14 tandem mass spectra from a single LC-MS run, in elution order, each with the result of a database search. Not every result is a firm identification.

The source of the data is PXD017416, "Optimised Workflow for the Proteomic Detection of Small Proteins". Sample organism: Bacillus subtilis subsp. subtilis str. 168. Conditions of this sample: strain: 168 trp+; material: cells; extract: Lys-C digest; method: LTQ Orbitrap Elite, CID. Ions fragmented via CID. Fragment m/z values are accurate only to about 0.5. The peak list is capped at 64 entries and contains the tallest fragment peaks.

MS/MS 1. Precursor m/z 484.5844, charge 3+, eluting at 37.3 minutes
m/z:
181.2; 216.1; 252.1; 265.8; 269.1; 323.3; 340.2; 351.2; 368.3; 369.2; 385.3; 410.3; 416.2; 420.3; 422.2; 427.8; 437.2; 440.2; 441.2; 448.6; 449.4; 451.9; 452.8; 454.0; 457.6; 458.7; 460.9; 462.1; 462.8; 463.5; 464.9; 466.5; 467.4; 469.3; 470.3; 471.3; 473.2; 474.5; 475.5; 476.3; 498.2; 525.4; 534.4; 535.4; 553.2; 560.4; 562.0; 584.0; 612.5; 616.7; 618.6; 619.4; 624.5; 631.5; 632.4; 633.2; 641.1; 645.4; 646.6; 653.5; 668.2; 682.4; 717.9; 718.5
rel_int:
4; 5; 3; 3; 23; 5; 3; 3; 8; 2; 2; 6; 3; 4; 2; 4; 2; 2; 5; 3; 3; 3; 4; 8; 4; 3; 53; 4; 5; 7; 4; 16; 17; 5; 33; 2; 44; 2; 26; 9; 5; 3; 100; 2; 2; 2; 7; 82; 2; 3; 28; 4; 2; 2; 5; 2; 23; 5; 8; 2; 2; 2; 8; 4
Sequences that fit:
1. K[Carbamyl]NVFTC[Carbamidomethyl]ENIRK 0.70
2. [Carbamyl]-KNVFTC[Carbamidomethyl]ENIRK 0.15
From protein: Isochorismatase (dhbB, P45743)
Assignments, assuming the first: b2-NH3 = 269.1 | b3 = 385.3 | y3 = 416.2 | y7^2+ = 460.9 | y8^2+ = 534.4 | y9^2+ = 584.0 | y10^2+ = 641.1

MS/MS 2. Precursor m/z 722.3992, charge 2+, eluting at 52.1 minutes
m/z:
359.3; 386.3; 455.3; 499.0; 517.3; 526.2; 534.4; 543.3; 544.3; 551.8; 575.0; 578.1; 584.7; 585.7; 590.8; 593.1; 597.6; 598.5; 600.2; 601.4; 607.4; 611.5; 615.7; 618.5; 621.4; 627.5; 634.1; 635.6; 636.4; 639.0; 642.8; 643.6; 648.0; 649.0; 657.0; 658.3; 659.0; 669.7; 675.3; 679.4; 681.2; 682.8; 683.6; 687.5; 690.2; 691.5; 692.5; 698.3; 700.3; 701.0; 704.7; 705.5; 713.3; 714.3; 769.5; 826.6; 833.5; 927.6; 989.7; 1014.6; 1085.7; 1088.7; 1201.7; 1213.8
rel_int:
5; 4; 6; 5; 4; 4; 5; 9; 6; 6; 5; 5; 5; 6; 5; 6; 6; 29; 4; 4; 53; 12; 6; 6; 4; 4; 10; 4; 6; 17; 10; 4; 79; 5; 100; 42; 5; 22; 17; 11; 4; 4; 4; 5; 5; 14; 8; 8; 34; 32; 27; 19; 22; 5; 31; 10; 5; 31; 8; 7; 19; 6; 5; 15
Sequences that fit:
1. GGQLVRSAGTSAQVL 0.99
Modifications: none
Molecular formula: C60H106N20O21
Mass error: -0.2 ppm
From protein: Large ribosomal subunit protein uL2 (rplB, P42919)
Assignments: y3 = 359.3 | b5 = 455.3 | y5 = 517.3 | b12^2+ = 543.3 | b13^2+ = 607.4 | b6 = 611.5 | y6 = 618.5 | b14^2+ = 657.0 | y7 = 675.3 | parent-H2O^2+ = 713.3 | b8 = 769.5 | b9 = 826.6 | y9 = 833.5 | b10 = 927.6 | y10 = 989.7 | b11 = 1014.6 | b12 = 1085.7 | y11 = 1088.7 | y12 = 1201.7 | b13 = 1213.8

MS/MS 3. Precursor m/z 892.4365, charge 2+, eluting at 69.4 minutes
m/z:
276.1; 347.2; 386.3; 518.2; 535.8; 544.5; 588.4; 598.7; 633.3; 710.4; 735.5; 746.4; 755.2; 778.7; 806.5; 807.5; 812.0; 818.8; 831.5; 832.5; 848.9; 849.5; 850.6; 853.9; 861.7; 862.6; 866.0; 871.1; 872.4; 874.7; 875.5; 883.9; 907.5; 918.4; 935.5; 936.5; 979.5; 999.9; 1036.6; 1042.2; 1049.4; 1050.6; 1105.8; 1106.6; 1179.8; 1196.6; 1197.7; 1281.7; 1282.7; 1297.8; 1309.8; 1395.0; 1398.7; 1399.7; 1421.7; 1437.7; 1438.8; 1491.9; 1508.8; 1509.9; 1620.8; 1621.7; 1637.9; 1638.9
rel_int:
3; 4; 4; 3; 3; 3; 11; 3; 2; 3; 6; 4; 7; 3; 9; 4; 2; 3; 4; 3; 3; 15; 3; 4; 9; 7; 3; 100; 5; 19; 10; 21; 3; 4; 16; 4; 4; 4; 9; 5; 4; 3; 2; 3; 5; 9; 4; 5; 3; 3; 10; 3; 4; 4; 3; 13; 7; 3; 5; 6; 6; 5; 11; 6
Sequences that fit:
1. [Carbamyl]-SVRTTFAETC[Carbamidomethyl]LQAEK 0.80
2. anything else 0.20
Assignments: y2 = 276.1 | y3 = 347.2 | b3 = 386.3 | b5 or y5 = 588.4 | b6 = 735.5 | b7 = 806.5 | b7 isotope = 807.5 | y7-H2O = 831.5 | y7 = 849.5 | y7 isotope = 850.6 | a8 = 907.5 | b8-NH3 = 918.4 | b8 = 935.5 | b8 isotope = 936.5 | b9 = 1036.6 | y10 or b10 = 1196.6 | a11 = 1281.7 | y11 = 1297.8 | b11 = 1309.8 | y12 = 1398.7 | y12 isotope = 1399.7 | b12 = 1437.7 | b12 isotope = 1438.8 | b13-NH3 = 1491.9 | b13 = 1508.8 | b14-NH3 = 1620.8 | b14-NH3 isotope = 1621.7 | b14 = 1637.9 | b14 isotope = 1638.9

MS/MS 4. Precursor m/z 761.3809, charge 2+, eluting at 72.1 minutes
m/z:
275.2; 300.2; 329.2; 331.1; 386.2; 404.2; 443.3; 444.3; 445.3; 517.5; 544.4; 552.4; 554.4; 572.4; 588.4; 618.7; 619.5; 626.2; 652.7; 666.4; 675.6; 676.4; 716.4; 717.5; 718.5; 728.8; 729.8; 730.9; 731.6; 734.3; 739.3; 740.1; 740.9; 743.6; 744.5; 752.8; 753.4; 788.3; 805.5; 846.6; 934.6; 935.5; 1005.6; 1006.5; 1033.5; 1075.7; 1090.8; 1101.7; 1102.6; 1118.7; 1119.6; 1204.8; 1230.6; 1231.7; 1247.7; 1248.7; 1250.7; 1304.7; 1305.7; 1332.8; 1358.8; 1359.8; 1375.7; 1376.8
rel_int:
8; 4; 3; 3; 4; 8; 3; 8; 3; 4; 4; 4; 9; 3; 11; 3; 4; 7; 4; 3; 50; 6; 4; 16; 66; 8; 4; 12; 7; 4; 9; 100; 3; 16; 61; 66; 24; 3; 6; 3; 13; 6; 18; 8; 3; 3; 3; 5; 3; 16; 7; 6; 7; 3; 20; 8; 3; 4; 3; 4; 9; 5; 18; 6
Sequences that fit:
1. [Carbamyl]-EVFTREEAIEGAK 0.90
Modifications: carbamylation on the N-terminus
Molecular formula: C65H104N18O24
Mass error: +0.1 ppm
From protein: Uncharacterized protein YdcI (ydcI, O31489)
Assignments: y3 = 275.2 | y4-H2O = 386.2 | y4 = 404.2 | y5 = 517.5 | y10^2+ = 552.4 | y6 = 588.4 | y12^2+ = 675.6 | b5 = 676.4 | y7 = 717.5 | parent-H2O^2+ = 752.8 | b6 = 805.5 | y8 = 846.6 | b7 = 934.6 | b7 isotope = 935.5 | b8 = 1005.6 | b8 isotope = 1006.5 | b9-NH3 = 1101.7 | b9-NH3 isotope = 1102.6 | b9 = 1118.7 | b9 isotope = 1119.6 | b10-NH3 = 1230.6 | b10-NH3 isotope = 1231.7 | b10 = 1247.7 | b10 isotope = 1248.7 | y11 = 1250.7 | b11 = 1304.7 | b11 isotope = 1305.7 | y12-NH3 = 1332.8 | b12-NH3 = 1358.8 | b12-NH3 isotope = 1359.8 | b12 = 1375.7 | b12 isotope = 1376.8

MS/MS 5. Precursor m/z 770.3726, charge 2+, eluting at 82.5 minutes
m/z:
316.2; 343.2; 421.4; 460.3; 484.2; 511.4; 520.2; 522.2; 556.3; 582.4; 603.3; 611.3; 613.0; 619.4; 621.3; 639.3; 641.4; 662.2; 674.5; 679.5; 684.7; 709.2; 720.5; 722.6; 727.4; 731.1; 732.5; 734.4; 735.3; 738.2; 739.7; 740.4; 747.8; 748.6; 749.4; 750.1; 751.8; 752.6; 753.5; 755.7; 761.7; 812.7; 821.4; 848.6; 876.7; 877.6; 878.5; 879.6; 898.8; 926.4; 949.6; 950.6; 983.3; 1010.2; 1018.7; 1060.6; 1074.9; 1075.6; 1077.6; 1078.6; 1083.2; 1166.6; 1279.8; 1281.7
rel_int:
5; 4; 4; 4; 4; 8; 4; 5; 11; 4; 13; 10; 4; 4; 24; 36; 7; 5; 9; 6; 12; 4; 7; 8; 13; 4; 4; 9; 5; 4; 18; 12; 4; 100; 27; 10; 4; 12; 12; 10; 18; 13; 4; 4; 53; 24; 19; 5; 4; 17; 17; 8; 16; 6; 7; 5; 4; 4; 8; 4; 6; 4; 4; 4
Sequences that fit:
1. [Carbamyl]-GASGFQAGFYHLNK 0.85
2. anything else 0.15
Modifications: carbamylation on the N-terminus
Molecular formula: C70H98N20O20
Mass error: +2.6 ppm
From protein: Endolytic murein transglycosylase (mltG, O34758)
Assignments: b4 = 316.2 | y4 = 511.4 | y10^2+ = 613.0 | y11^2+ = 641.4 | b7 = 662.2 | y5 = 674.5 | y13^2+ = 720.5 | parent-H2O^2+ = 761.7 | y6 = 821.4 | y8 = 949.6 | y8 isotope = 950.6 | y9-NH3 = 1060.6 | y9 = 1077.6 | y9 isotope = 1078.6 | b11 = 1166.6 | b12 = 1279.8 | y11 = 1281.7

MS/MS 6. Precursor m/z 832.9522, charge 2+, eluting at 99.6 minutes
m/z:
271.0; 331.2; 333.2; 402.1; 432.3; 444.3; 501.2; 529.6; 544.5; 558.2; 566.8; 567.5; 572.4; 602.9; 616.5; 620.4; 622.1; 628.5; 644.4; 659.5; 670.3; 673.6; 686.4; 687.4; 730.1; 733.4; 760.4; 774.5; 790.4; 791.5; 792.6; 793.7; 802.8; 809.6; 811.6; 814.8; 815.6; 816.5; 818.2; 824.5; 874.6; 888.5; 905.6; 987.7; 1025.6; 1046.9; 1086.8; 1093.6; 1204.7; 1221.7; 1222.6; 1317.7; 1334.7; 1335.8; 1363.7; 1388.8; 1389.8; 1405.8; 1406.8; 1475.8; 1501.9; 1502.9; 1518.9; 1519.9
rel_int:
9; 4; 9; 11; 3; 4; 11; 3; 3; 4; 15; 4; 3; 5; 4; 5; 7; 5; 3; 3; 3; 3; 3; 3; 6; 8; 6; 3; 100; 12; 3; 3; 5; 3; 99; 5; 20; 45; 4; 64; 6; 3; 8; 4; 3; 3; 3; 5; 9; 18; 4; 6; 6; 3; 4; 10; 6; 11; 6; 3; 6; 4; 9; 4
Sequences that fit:
1. [Carbamyl]-YSERVLNSTGALALK 0.85
2. anything else 0.15
Modifications: carbamylation on the N-terminus
Molecular formula: C72H121N21O24
Mass error: +0.3 ppm
From protein: Dihydrolipoyl dehydrogenase (pdhD, P21880)
Assignments: y3 = 331.2 | y4 = 444.3 | y6 = 572.4 | y12^2+ = 622.1 | y7 = 673.6 | y13^2+ = 686.4 | y14^2+ = 730.1 | b6-NH3 = 774.5 | b6 = 791.5 | b6 isotope = 792.6 | y9 = 874.6 | b7-NH3 = 888.5 | b7 = 905.6 | y10 = 987.7 | y11 = 1086.8 | b9 = 1093.6 | b11-NH3 = 1204.7 | b11 = 1221.7 | b11 isotope = 1222.6 | b12-NH3 = 1317.7 | b12 = 1334.7 | b12 isotope = 1335.8 | b13-NH3 = 1388.8 | b13-NH3 isotope = 1389.8 | b13 = 1405.8 | b13 isotope = 1406.8 | b14-NH3 = 1501.9 | b14-NH3 isotope = 1502.9 | b14 = 1518.9 | b14 isotope = 1519.9

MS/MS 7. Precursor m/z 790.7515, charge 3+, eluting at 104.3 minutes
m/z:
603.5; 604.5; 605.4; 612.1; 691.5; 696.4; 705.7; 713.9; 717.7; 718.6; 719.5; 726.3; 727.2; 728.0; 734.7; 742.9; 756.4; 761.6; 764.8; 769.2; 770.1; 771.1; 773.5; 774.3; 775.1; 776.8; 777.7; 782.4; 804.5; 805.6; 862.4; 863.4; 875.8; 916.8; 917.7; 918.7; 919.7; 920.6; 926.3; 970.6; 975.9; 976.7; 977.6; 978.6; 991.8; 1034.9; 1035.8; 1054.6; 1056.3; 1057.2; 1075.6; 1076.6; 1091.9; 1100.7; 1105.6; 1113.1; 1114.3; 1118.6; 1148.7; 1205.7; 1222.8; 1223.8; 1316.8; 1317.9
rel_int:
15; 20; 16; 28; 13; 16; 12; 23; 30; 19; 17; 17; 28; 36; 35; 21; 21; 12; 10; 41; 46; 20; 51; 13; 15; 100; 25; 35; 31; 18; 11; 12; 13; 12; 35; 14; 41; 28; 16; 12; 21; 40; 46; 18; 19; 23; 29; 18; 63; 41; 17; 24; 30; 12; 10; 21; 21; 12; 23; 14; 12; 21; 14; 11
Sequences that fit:
1. [Carbamyl]-TLYVQRDQTPAHLSLSQELK 0.80
2. anything else 0.20
Assignments: y5 = 604.5 | y11^2+ = 612.1 | y6 or y13-H2O^2+ = 717.7 | b13-H2O^2+ or y14-H2O^2+ = 775.1 | y7 or b6 = 804.5 | y15^2+ = 862.4 | y8 = 917.7 | y8 isotope = 918.7 | b7 = 919.7 | b7 isotope = 920.6 | y16^2+ = 926.3 | y17^2+ = 975.9 | b17^2+ = 991.8 | y9 = 1054.6 | b18^2+ = 1056.3 | b9 = 1148.7 | y11 = 1222.8 | b11 = 1316.8 | b11 isotope = 1317.9

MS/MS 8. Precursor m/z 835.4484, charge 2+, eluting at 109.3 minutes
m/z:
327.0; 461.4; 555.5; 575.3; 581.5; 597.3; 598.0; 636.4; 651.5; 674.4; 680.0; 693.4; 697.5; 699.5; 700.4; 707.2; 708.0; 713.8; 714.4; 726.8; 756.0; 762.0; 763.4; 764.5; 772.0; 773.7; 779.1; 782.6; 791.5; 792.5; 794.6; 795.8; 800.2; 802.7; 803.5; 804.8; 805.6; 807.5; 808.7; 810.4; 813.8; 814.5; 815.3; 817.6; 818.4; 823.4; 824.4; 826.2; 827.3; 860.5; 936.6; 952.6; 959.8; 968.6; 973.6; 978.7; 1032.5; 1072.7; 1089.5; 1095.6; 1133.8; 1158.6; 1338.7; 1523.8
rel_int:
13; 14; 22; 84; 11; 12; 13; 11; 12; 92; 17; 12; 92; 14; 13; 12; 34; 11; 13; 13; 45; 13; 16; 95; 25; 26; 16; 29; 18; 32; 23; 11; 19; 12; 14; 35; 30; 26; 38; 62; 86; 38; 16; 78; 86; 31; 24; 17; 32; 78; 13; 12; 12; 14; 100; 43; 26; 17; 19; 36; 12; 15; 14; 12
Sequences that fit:
1. [Carbamyl]-VINNNVISVVNEQGK 0.85
2. anything else 0.15
Modifications: carbamylation on the N-terminus
Molecular formula: C70H120N22O25
Mass error: +1.6 ppm
From protein: Transcription antiterminator LicT (licT, P39805)
Assignments: y4 = 461.4 | y5 = 575.3 | y6 = 674.4 | b6 = 697.5 | y13^2+ = 708.0 | y14^2+ = 764.5 | b7-H2O = 792.5 | b7 = 810.4 | parent-NH3^2+ = 827.3 | y8 = 860.5 | a9 = 968.6 | y9 = 973.6 | y10 = 1072.7 | b10 = 1095.6 | b12 = 1338.7 | b14 = 1523.8

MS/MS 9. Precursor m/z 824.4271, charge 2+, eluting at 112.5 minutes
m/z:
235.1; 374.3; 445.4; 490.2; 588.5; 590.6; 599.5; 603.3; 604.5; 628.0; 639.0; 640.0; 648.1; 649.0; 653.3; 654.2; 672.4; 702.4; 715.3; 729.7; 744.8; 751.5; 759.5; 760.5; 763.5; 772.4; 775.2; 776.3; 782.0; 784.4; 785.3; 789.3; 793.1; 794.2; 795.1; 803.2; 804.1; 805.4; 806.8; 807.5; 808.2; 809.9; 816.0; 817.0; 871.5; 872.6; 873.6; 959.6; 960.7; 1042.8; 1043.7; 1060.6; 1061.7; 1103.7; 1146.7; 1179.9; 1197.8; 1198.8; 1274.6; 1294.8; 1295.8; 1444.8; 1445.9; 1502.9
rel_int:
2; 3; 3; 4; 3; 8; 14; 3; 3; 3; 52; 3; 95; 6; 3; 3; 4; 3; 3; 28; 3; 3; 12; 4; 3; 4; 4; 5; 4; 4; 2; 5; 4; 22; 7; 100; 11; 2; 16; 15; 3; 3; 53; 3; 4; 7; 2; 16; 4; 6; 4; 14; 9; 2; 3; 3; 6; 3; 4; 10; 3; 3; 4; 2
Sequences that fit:
1. [Carbamyl]-FYPHTSISNLAGIGK 0.90
Modifications: carbamylation on the N-terminus
Molecular formula: C75H114N20O22
Mass error: -1.2 ppm
From protein: Surfactin synthase subunit 1 (srfAA, P27206)
Assignments: y4 = 374.3 | y5 = 445.4 | b4 = 588.5 | y12-H2O^2+ = 590.6 | y12^2+ = 599.5 | y13-H2O^2+ = 639.0 | y13^2+ = 648.1 | y7 = 672.4 | y14^2+ = 729.7 | y8 = 759.5 | y8 isotope = 760.5 | b6 = 776.3 | b7-H2O = 871.5 | y9 = 872.6 | y9 isotope = 873.6 | y10 = 959.6 | y10 isotope = 960.7 | y11-H2O = 1042.8 | y11 = 1060.6 | y11 isotope = 1061.7 | y12 = 1197.8 | y12 isotope = 1198.8 | b11 = 1274.6 | y13 = 1294.8 | y13 isotope = 1295.8 | b13 = 1444.8

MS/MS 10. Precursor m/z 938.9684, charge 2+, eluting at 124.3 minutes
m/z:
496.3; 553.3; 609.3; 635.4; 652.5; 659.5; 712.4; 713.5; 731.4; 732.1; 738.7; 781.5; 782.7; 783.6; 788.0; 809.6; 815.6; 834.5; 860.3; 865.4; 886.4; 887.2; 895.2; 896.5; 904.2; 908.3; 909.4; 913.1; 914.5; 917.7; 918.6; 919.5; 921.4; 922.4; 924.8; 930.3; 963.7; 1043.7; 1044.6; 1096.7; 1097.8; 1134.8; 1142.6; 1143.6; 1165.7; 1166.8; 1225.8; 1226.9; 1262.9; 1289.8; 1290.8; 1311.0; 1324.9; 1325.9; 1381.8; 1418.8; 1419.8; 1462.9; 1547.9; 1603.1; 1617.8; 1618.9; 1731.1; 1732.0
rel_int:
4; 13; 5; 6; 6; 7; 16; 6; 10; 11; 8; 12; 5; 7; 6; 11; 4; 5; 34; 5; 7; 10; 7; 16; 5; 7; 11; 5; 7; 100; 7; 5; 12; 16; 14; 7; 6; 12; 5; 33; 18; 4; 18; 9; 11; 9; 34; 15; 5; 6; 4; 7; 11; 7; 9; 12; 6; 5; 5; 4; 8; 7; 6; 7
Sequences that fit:
1. [Carbamyl]-DGSLHVEPIAGVYWYK 0.85
2. anything else 0.15
Modifications: carbamylation on the N-terminus
Molecular formula: C88H125N21O25
Mass error: +3.6 ppm
From protein: Oligopeptide-binding protein OppA (oppA, P24141)
Assignments: b5 = 553.3 | b6 = 652.5 | y4 = 659.5 | y12^2+ = 731.4 | b7 = 781.5 | b7 isotope = 782.7 | y6 = 815.6 | y15^2+ = 860.3 | parent-H2O^2+ = 930.3 | a9 = 963.7 | y9 = 1096.7 | y9 isotope = 1097.8 | y10 = 1225.8 | y10 isotope = 1226.9 | y11 = 1324.9 | y11 isotope = 1325.9 | b13 = 1381.8 | b15 = 1731.1 | b15 isotope = 1732.0

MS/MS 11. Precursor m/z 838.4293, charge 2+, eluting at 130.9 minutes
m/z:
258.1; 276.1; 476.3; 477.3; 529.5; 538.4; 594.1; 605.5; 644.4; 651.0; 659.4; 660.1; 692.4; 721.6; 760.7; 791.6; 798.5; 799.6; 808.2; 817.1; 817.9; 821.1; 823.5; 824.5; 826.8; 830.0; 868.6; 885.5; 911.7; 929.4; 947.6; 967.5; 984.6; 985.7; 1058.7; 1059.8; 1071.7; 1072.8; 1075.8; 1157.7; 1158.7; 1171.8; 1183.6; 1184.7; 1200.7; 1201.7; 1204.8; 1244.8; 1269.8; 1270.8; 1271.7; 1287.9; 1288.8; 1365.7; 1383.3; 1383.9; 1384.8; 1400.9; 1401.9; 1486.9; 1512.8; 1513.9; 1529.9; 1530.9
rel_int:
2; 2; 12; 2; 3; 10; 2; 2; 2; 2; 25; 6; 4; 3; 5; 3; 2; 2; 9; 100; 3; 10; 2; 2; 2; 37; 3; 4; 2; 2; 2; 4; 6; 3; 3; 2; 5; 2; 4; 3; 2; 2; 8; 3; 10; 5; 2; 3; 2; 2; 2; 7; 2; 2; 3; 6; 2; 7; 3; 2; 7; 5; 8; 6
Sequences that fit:
1. [Carbamyl]-LSDIEQRVSESIEK 0.90
Modifications: carbamylation on the N-terminus
Molecular formula: C69H118N20O28
Mass error: +1.0 ppm
From protein: Acetoin:2,6-dichlorophenolindophenol oxidoreductase subunit alpha (acoA, O31404)
Assignments: y2-H2O = 258.1 | y2 = 276.1 | y4 = 476.3 | y4 isotope = 477.3 | y9^2+ = 538.4 | y5 = 605.5 | y11^2+ = 659.4 | y6 = 692.4 | y7 = 791.6 | b7-NH3 = 868.6 | b7 = 885.5 | b8-NH3 = 967.5 | b8 = 984.6 | b8 isotope = 985.7 | y9-NH3 = 1058.7 | y9-NH3 isotope = 1059.8 | b9 = 1071.7 | b9 isotope = 1072.8 | y9 = 1075.8 | b10-NH3 = 1183.6 | b10-NH3 isotope = 1184.7 | b10 = 1200.7 | b10 isotope = 1201.7 | y10 = 1204.8 | b11-H2O = 1269.8 | b11-NH3 = 1270.8 | b11-NH3 isotope = 1271.7 | b12-NH3 = 1383.9 | b12-NH3 isotope = 1384.8 | b12 = 1400.9 | b12 isotope = 1401.9 | b13-NH3 = 1512.8 | b13-NH3 isotope = 1513.9 | b13 = 1529.9 | b13 isotope = 1530.9

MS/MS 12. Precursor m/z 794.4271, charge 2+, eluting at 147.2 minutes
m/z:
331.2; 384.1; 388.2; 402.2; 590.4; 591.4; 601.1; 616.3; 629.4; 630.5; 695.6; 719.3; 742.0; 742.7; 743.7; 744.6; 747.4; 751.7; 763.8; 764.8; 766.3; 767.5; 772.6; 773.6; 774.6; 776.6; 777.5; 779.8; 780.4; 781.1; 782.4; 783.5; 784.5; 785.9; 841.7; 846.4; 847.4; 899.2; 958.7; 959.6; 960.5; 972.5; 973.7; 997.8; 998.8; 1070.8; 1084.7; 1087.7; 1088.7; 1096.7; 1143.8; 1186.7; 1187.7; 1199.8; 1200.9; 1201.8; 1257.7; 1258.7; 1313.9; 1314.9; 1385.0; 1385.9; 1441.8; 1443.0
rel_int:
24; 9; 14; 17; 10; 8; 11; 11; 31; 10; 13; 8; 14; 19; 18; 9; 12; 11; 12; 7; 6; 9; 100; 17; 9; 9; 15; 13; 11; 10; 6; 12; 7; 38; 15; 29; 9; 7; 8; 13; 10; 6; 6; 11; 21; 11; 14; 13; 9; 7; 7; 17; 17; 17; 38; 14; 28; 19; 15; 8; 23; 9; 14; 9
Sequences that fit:
1. [Carbamyl]-GATEVDMVINIAALK 0.85
2. anything else 0.15
Modifications: carbamylation on the N-terminus
Molecular formula: C68H118N18O23S
Mass error: +3.7 ppm
From protein: Deoxyribose-phosphate aldolase (deoC, P39121)
Assignments: y3 = 331.2 | b4-H2O = 384.1 | b4 or y4 = 402.2 | b6 = 616.3 | y6 = 629.4 | y6 isotope = 630.5 | a7 = 719.3 | y7 = 742.7 | b7 = 747.4 | parent-H2O^2+ = 785.9 | y8 = 841.7 | b8 = 846.4 | b8 isotope = 847.4 | b9 = 959.6 | b9 isotope = 960.5 | y9 = 972.5 | y10 = 1087.7 | y10 isotope = 1088.7 | y11 or b11 = 1186.7 | b12 = 1257.7 | b12 isotope = 1258.7 | b14 = 1441.8 | b14 isotope = 1443.0

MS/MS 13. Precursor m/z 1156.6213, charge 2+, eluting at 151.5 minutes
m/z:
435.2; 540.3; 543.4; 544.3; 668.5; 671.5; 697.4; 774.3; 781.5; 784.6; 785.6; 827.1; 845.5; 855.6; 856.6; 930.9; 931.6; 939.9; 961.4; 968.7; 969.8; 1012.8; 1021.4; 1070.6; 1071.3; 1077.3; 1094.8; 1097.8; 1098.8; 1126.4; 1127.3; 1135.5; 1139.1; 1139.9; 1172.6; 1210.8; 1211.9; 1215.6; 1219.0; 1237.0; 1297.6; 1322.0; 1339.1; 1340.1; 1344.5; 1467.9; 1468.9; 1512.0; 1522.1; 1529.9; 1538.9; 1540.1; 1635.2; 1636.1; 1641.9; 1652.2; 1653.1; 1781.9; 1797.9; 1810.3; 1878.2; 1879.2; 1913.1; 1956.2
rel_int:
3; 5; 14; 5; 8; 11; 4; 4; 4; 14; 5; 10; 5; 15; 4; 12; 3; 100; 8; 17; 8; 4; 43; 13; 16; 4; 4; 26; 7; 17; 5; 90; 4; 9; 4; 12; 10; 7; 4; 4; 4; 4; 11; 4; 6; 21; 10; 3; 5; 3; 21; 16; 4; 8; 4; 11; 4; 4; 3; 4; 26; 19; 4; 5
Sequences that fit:
1. [Carbamyl]-EVYPELAEQLELAIKGELPK 0.85
2. anything else 0.15
Modifications: carbamylation on the N-terminus
Molecular formula: C105H170N24O34
Mass error: -1.3 ppm
From protein: Transketolase (tkt, P45694)
Assignments: b3 = 435.2 | y5 = 543.4 | y5 isotope = 544.3 | y6 = 671.5 | y7 = 784.6 | y7 isotope = 785.6 | b7 = 845.5 | y8 = 855.6 | y8 isotope = 856.6 | y17-H2O^2+ = 930.9 | y17^2+ = 939.9 | y9 = 968.7 | y9 isotope = 969.8 | y18^2+ = 1021.4 | y19^2+ = 1070.6 | y10 = 1097.8 | y10 isotope = 1098.8 | y11 = 1210.8 | y11 isotope = 1211.9 | b10 = 1215.6 | y12-NH3 = 1322.0 | y12 = 1339.1 | y12 isotope = 1340.1 | y13 = 1467.9 | y13 isotope = 1468.9 | y14-NH3 = 1522.1 | y14 = 1538.9 | y14 isotope = 1540.1 | b14 = 1641.9 | y15 = 1652.2 | y15 isotope = 1653.1 | y17 = 1878.2 | y17 isotope = 1879.2 | b17 = 1956.2

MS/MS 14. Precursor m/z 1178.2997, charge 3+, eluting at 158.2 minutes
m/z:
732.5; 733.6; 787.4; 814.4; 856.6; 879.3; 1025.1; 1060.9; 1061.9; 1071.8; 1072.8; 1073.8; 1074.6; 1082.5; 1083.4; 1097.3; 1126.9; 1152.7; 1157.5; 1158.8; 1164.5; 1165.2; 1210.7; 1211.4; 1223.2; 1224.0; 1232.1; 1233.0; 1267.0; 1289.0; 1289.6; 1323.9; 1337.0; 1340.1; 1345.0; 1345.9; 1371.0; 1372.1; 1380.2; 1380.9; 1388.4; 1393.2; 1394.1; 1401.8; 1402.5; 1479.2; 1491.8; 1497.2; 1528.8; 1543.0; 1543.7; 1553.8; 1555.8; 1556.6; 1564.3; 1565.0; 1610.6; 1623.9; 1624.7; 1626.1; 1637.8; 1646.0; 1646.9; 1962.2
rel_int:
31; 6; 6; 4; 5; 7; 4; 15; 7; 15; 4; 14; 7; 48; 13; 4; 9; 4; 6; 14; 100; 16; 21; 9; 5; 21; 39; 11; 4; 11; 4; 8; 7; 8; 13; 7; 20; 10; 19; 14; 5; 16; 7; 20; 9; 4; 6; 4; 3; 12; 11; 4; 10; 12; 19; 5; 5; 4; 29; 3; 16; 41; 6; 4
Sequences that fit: not identified